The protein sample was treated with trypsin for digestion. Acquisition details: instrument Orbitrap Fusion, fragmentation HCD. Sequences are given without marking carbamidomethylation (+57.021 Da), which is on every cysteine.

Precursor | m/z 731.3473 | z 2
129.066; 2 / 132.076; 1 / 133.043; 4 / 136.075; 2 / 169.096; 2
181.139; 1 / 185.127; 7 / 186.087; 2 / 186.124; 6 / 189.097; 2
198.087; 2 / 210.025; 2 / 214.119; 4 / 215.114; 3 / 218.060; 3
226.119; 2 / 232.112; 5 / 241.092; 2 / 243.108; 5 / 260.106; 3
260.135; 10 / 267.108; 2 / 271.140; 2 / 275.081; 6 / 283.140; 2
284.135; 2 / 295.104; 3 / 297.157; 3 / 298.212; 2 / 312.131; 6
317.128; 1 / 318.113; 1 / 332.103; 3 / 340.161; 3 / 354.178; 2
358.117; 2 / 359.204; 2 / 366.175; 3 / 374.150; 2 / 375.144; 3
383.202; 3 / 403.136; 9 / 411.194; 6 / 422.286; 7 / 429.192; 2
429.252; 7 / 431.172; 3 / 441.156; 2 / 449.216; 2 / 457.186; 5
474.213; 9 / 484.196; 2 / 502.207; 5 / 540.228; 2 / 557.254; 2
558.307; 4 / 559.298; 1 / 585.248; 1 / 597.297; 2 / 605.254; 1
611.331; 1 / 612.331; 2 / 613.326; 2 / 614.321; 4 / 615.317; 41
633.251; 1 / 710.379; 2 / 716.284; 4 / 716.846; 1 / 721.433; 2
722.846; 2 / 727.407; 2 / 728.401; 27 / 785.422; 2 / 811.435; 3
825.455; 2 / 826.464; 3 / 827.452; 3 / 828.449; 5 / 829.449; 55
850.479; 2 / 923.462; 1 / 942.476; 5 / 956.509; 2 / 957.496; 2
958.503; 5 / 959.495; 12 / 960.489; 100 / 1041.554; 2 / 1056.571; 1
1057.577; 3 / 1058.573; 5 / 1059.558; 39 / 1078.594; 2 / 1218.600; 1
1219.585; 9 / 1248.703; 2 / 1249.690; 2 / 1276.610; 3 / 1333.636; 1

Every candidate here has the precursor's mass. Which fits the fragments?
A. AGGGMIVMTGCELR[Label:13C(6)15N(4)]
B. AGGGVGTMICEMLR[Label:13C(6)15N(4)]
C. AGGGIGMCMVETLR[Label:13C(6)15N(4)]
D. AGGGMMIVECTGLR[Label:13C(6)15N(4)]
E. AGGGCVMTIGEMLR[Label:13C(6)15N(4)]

Pick E, AGGGCVMTIGEMLR[Label:13C(6)15N(4)]. Matched b and y ion counts: 9 for A, 9 for B, 8 for C, 10 for D and 17 for E.

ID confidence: 0.99
Fragment matches: y1 at 185.127, y2 at 298.212, y3 at 429.252, y5 at 615.317, y6 at 728.401, y7 at 829.449, y8 at 960.489, y9 at 1059.558, y10 at 1219.585, y11 at 1276.610, y12 at 1333.636, b2 at 129.066, b3 at 186.087, b4 at 243.108, b5 at 403.136, b6 at 502.207, b7 at 633.251, y7-H2O at 811.435, y8-H2O at 942.476, y9-H2O at 1041.554, b6-H2O at 484.196, b8-H2O at 716.284, a4 at 215.114, a5 at 375.144, a6 at 474.213, a7 at 605.254, int(GC) at 218.060, int(CV-CO) at 232.112, int(CV) at 260.106, int(GGC) at 275.081, int(GCV) at 317.128, int(GEM) at 318.113, int(GGGC) at 332.103, int(GGCV) at 374.150, imm C(cam) at 133.043